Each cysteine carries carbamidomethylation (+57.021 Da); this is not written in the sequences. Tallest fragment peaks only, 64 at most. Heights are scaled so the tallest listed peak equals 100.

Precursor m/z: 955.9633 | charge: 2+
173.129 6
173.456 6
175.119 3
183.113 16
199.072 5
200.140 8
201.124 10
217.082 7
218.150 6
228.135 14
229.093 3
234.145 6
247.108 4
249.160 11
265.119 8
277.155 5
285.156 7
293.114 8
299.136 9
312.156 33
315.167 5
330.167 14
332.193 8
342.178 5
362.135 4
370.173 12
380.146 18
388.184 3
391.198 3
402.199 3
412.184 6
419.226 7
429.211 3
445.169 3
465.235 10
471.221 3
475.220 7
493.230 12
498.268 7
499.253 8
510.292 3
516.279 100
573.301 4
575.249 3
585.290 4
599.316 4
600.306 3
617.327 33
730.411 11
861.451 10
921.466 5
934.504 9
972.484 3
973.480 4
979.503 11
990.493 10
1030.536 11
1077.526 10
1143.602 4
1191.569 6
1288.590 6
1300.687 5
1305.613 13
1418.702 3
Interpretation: LSEYINNSEMLTPSNAK
Confidence: almost certain
Modified residues: none; Elemental formula: C81H131N21O30S; Bond coverage: 14 of 16; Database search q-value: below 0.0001; Source protein: Choline/ethanolamine kinase (HMPREF0397_0551, D5RBG6); Organism: Fusobacterium nucleatum; Measured neutral mass: 1909.912 Da
Labelled peaks:
a2 173.13
b2-H2O 183.11
internal SE-H2O 199.07
y2-H2O 200.14
b2 201.12
internal SE 217.08
y2 218.15
internal IN 228.14
internal NN 229.09
internal YI-CO 249.16
internal EY-CO 265.12
internal YI 277.16
internal EY 293.11
internal PSN 299.14
b3-H2O 312.16
y3-NH3 315.17
b3 330.17
y3 332.19
internal INN 342.18
internal SEY-H2O 362.14
internal PSNA 370.17
internal SEY 380.15
internal YIN 391.20
y4-NH3 402.20
y4 419.23
internal INNS 429.21
internal NNSE 445.17
a4 465.24
b4-H2O 475.22
b4 493.23
y5-H2O 498.27
y5-NH3 499.25
y5 516.28
y6-H2O 599.32
y6-NH3 600.31
y6 617.33
y7 730.41
y8 861.45
y9-H2O 972.48
y9 990.49
y10 1077.53
y11 1191.57
y12-NH3 1288.59
y12 1305.61
y13 1418.70

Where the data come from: This one is from Fusobacterium nucleatum subsp. nucleatum ATCC 23726. Sample details: strain: ATCC 23726; material: cells; genome: NZ_CP028109.1. Digestion of the proteins employed trypsin. Mass spectrometer Orbitrap Fusion, fragmentation HCD.